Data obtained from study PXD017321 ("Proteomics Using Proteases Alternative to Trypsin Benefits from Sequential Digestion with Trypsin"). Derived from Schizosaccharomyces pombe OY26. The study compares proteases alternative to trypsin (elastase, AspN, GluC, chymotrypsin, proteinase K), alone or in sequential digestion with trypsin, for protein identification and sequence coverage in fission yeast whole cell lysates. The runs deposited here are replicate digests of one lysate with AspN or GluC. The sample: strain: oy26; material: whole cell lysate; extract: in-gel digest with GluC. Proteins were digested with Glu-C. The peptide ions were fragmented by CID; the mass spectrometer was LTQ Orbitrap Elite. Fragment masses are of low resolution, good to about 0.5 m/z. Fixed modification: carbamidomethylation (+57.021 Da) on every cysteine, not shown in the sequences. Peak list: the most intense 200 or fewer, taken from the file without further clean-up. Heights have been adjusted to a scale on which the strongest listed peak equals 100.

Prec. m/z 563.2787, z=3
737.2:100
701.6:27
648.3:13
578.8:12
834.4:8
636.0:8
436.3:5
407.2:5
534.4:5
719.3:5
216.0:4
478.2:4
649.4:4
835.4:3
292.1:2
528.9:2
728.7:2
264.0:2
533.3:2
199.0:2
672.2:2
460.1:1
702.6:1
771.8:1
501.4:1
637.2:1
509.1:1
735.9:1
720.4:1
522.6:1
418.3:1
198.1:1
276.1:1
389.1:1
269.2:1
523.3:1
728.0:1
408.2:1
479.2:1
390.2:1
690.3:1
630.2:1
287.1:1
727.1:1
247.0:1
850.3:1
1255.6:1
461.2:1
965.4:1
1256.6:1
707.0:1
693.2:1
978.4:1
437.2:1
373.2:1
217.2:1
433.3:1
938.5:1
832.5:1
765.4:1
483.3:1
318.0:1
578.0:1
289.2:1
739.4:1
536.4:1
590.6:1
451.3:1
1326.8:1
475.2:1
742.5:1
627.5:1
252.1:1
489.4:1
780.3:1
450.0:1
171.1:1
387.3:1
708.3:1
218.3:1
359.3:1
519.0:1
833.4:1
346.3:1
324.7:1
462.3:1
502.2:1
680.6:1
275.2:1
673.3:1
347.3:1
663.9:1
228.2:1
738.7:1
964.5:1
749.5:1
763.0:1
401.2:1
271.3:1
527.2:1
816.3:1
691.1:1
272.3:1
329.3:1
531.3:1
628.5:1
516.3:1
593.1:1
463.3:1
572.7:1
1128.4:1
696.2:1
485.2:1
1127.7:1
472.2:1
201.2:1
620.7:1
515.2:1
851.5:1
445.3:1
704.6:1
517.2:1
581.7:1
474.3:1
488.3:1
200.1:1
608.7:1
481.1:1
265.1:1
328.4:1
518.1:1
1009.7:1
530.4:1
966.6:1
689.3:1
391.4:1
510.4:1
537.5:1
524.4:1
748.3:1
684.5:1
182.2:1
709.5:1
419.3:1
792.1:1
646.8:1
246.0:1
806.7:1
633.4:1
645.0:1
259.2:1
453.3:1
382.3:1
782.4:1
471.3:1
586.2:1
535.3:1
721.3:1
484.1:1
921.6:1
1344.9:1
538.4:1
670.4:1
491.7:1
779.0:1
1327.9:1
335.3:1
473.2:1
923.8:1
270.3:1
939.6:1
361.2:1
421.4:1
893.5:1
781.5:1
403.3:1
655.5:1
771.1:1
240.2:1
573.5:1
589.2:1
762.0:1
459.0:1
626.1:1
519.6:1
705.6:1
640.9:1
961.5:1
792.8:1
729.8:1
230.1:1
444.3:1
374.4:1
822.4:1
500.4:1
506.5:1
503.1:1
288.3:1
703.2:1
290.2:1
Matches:
1) SKAMDAYRQQYQAK 0.99
Mods: none
Formula: C72H114N22O23S
Cleavages seen: 4 of 13
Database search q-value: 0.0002
Source protein: Orotate phosphoribosyltransferase (ura5, O94331)
Protein positions: 202-215
Organism: Schizosaccharomyces pombe
Neutral mass: 1686.814 Da
Assignments: 737.2 [y12 2+], 701.6 [y11 2+], 578.8 [y9 2+], 636.0 [y10 2+], 216.0 [b2]